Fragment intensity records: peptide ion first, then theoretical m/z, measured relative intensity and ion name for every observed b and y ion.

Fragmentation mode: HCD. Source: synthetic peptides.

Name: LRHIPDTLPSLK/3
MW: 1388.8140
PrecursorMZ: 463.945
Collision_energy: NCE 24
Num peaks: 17
147.11 131 y1+
260.67 105 b4++
270.19 24 b2+
366.71 145 b6++
407.25 424 b3+
417.24 79 b7++
435.75 999 y8++
444.28 311 y4+
473.78 29 b8++
520.34 647 b4+
560.82 29 y10++
565.82 47 b10++
658.41 124 y6+
773.44 135 y7+
833.46 40 b7+
870.49 311 y8+
946.55 34 b8+

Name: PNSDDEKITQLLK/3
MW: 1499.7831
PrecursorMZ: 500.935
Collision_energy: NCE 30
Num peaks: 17
147.11 592 y1+
212.10 286 b2+
260.20 156 y2+
299.14 82 b3+
373.28 33 y3+
414.16 60 b4+
422.29 75 y7++
486.81 392 y8++
529.19 408 b5+
601.83 140 y10++
602.39 383 y5+
621.30 163 b11++
645.35 652 y11++
658.23 98 b6+
677.85 98 b12++
702.37 999 y12++
715.47 311 y6+

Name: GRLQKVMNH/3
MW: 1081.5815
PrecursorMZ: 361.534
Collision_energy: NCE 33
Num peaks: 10
156.08 999 y1+
214.13 338 b2+
270.12 261 y2+
327.21 205 b3+
341.72 77 b6++
401.16 202 y3+
455.27 266 b4+
500.23 115 y4+
583.37 239 b5+
628.32 21 y5+

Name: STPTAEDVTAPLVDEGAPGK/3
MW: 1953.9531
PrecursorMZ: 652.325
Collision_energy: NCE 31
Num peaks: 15
147.11 80 y1+
189.09 330 b2+
204.13 85 y2+
286.14 19 b3+
301.19 999 y3+
372.22 71 y4+
429.25 170 y5+
491.76 415 y10++
558.29 223 y6+
673.32 464 y7+
772.38 516 y8+
883.94 23 y18++
885.47 203 y9+
982.52 644 y10+
1154.61 29 y12+